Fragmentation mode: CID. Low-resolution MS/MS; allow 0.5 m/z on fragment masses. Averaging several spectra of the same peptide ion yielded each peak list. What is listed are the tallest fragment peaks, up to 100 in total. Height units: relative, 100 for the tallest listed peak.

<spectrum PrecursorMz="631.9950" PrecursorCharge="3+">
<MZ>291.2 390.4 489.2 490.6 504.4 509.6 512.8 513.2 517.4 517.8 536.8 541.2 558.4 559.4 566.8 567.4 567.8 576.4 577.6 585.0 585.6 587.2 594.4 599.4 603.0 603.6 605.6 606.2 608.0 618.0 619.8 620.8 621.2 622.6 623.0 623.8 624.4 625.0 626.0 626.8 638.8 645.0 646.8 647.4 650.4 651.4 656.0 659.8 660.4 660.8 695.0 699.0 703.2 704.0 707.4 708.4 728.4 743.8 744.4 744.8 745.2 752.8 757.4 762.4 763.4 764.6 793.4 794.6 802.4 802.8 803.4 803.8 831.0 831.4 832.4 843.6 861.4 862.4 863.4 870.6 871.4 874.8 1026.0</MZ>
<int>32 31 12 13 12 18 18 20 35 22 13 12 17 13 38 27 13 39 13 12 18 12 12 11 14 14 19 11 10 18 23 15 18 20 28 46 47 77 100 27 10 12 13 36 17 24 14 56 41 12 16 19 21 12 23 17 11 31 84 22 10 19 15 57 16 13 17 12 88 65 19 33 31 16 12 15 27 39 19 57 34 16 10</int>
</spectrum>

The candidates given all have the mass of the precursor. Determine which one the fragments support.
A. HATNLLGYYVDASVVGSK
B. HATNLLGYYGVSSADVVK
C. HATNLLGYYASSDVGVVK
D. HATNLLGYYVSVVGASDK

A
How many b and y ions does each candidate match? 25 for A, 14 for B, 13 for C and 16 for D.

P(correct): 0.99
Marked peaks: 291.2: y3 | 390.4: y4 | 512.8: y10++ | 517.4: b9++ | 566.8: b10++ | 576.4: y6 | 577.6: y6 M+1 | 594.4: y11++ | 623.0: y12++ | 624.4: b11++ | 626.0: precursor-H2O+++ | 647.4: y7 | 650.4: b6 | 659.8: b12++ | 707.4: b7 | 762.4: y8 | 763.4: y8 M+1 | 793.4: y15++ or b15-H2O++ | 802.4: b15++ | 831.0: b16++ | 843.6: y16++ | 861.4: y9